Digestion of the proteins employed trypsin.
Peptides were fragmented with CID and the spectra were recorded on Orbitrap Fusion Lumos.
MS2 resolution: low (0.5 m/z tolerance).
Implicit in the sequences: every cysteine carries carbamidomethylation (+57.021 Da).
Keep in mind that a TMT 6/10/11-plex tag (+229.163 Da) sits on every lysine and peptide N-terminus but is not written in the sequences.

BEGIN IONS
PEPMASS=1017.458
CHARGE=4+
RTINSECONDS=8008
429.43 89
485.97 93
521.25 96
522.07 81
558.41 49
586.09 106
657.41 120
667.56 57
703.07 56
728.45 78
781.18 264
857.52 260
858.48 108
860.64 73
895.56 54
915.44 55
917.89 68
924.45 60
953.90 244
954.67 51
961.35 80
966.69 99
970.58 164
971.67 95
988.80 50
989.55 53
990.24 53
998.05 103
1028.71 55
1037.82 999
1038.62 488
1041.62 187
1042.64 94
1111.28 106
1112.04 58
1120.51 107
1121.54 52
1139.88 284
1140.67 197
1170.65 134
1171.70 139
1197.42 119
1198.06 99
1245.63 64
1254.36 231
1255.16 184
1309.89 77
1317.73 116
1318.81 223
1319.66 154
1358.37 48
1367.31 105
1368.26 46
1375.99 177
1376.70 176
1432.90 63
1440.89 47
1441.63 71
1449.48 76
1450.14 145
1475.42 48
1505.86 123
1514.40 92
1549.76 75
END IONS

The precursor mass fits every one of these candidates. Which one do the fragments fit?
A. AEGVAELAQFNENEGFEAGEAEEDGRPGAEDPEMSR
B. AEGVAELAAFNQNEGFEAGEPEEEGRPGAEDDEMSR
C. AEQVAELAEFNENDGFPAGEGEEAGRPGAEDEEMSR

Answer: C (AEQVAELAEFNENDGFPAGEGEEAGRPGAEDEEMSR). Matched b and y ions: 10 for A, 9 for B and 26 for C.

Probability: 0.99
Annotated peaks: 429.43 [b6++], 485.97 [b7++], 558.41 [b3], 586.09 [b9++], 657.41 [b4], 667.56 [y12++], 703.07 [y13++], 728.45 [b5], 857.52 [b6], 858.48 [b6 iso1], 860.64 [y16++], 953.90 [y18++], 966.69 [y27+++], 970.58 [b7], 971.67 [b7 iso1], 1037.82 [y20++], 1041.62 [b8], 1042.64 [b8 iso1], 1111.28 [y21++], 1120.51 [y10], 1121.54 [y10 iso1], 1139.88 [y22++], 1170.65 [b9], 1197.42 [y23++], 1254.36 [y24++], 1317.73 [b10], 1318.81 [y25++], 1375.99 [y26++]